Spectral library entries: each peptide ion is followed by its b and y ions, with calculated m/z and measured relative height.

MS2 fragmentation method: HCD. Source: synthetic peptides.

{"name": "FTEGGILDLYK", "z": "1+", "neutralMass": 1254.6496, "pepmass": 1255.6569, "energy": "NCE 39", "moz": [147.113,249.123,310.176,423.260,492.209,538.287,605.293,651.371,821.477,833.404,878.498], "int": [42,30,75,52,58,86,31,100,20,52,38], "assignment": ["y1","b2","y2","y3","b5","y4","b6","y5","y7","b8","y8"]}

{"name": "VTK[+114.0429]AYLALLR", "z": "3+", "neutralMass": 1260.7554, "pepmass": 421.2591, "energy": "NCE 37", "moz": [175.119,201.123,201.147,288.203,401.287,443.261,472.324,514.298,585.408,677.362,748.472,790.446,819.509], "int": [44,6,1,31,44,1,100,3,32,4,13,1,15], "assignment": ["y1","b2","y3^2+","y2","y3","b3","y4","b4","y5","b5","y6","b6","y7"]}

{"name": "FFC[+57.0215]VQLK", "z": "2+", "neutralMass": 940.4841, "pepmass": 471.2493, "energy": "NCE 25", "moz": [147.113,260.197,295.144,324.181,388.255,397.715,455.175,487.324,647.354,682.302,794.423], "int": [5,4,15,3,5,8,5,13,100,1,31], "assignment": ["y1","y2","b2","y5^2+","y3","y6^2+","b3","y4","y5","b5","y6"]}